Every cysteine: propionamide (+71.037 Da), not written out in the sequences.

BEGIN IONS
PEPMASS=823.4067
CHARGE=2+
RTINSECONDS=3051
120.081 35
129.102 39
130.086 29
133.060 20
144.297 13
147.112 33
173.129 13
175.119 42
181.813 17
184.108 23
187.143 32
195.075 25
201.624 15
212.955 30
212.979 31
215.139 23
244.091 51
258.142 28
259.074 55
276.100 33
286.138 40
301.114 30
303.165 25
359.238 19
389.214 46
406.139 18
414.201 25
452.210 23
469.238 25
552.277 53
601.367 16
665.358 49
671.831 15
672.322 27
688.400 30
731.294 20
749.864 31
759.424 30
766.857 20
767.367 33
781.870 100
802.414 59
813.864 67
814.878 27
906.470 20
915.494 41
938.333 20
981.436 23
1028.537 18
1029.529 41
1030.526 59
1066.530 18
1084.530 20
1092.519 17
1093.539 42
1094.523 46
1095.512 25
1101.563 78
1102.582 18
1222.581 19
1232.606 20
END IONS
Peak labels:
m/z 129.10: y1-H2O
m/z 130.09: y1-NH3
m/z 147.11: y1
m/z 258.14: a3
m/z 286.14: b3
m/z 301.11: GDQ internal
m/z 389.21: y3
m/z 414.20: b4
m/z 552.28: y4
m/z 665.36: y5
m/z 671.83: y11-H2O++
m/z 672.32: y11-NH3++
m/z 731.29: b7
m/z 766.86: y13++
m/z 802.41: y6
m/z 814.88: precursor-NH3++
m/z 915.49: y7
m/z 981.44: b9
m/z 1030.53: y8
m/z 1066.53: a10
m/z 1084.53: y9-NH3
m/z 1094.52: b10
m/z 1101.56: y9
m/z 1232.61: y10
Possible identities:
1. LGDQMADLHLYNQK: confident
Mods: none
Calculated mass: 1644.7930 Da
Protein match: protein-ribulosamine 3-kinase (FN3K, A0AAA9TNS6)
Taxon: Bos taurus
Precursor neutral mass: 1644.799 Da
Order taken from the database: G2-D3, N12-Q13
Looks chimeric with: QM(+15.99)FEGEM(+15.99)ASLEALR [z=2] - y1 175.12, b2 276.10, y3 359.24, y5 601.37, y6 688.40, y8 906.47

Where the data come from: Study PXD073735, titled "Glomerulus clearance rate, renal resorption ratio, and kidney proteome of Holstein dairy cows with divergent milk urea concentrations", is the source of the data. The sample comes from Bos taurus. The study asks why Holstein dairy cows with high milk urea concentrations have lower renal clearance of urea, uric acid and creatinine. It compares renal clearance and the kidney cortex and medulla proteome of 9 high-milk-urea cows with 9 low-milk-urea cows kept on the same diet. Sample details: strain: German Holstein; material: kidney cortex and medulla; medium: total mixed ration, 15% crude protein. Digest: trypsin. Spectrometer: Q Exactive HF.